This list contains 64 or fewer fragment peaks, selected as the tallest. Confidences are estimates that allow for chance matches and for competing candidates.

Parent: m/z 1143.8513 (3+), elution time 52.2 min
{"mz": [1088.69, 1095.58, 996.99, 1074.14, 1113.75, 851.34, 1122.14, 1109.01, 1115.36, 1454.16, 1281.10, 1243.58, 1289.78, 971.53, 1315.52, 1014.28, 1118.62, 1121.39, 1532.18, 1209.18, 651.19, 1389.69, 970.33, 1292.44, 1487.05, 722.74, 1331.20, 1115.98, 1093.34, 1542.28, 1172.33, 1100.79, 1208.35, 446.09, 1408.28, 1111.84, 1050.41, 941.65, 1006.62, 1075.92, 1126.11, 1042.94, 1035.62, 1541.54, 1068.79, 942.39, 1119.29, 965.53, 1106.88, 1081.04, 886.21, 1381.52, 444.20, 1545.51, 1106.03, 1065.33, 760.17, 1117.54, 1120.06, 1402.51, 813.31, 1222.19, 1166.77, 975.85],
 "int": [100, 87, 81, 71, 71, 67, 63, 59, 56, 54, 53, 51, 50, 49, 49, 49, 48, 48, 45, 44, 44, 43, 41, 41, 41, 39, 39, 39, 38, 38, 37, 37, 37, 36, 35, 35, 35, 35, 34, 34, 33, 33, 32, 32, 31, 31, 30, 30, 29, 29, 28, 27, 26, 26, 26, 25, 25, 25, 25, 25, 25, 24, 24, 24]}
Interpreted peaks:
- y(7), 651.19
- b(15)-18(2+), 813.31
- y(9), 851.34
- b(16)(2+), 886.21
- y(18)(2+), 975.85
- y(10) or b(18)(2+), 1014.28
- b(19)(2+), 1050.41
- b(20)(2+), 1093.34
- y(11), 1115.36
- b(22)(2+), 1208.35
- b(12), 1292.44
- b(25)-17(2+) or b(25)-18(2+), 1381.52
- y(14), 1402.51
- b(27)(2+), 1454.16
- b(29)(2+), 1541.54
Top hit: RQESEAFSQASATSYQQQASQ(deam)TYSLGASSSSR
Probability correct: 25%
Alternative assignments: RQESEAFSQASATSYQQ(deam)QASQTYSLGASSSSR (prob. 15%); RQESEAFSQASATSYQQQ(deam)ASQTYSLGASSSSR (prob. 15%); RQESEAFSQ(deam)ASATSYQQQASQTYSLGASSSSR (prob. 5%); something else (prob. 40%)
Localization is not certain.

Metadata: The enzyme used for digestion was trypsin. Which fragmentation method? CID. Expect fragment mass errors of up to 0.5 m/z.